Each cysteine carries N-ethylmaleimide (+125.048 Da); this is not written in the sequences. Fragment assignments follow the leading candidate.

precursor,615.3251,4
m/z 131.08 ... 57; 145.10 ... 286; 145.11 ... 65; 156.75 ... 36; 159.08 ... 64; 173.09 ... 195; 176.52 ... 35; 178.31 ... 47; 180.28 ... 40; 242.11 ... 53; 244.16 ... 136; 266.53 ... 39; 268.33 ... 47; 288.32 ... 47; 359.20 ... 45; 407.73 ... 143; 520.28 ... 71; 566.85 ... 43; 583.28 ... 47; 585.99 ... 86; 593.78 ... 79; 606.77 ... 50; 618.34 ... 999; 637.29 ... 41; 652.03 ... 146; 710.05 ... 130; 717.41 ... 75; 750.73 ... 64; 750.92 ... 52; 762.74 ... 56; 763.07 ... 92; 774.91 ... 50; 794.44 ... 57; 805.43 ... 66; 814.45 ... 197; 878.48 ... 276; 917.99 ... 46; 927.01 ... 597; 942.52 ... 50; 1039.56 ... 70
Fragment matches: 244.16 (y2+), 717.41 (y7+), 359.20 (y7++), 814.45 (y8+), 407.73 (y8++), 942.52 (y9+), 750.92 (y14++), 794.44 (y15++), 878.48 (y17++), 585.99 (y17+++), 927.01 (y18++), 618.34 (y18+++), 652.03 (y19+++), 710.05 (y21+++), 762.74 (y23+++), 173.09 (b2+), 242.11 (b3-H2O+), 145.10 (a2+), 131.08 (int AS-CO), 159.08 (int AS), 763.07 (y23+++ M+1)
Rank 1: TASASSTPPASPHKPVQPPPAHAPK
Estimated confidence: 90%
Share of listed intensity explained: 79%
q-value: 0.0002
From protein: Voltage gated chloride channel domain-containing protein (FGENESH: predicted gene_8.508, A0A0K3CJH0)
Residues: 107-131

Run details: Species in the dataset: Yarrowia lipolytica and Rhodotorula toruloides. Conditions of this sample: strain: IFO0880; material: cells; method: label-free data-dependent acquisition, Orbitrap Fusion Lumos. Peptides were produced with trypsin as the protease. Fragment ions were generated by HCD.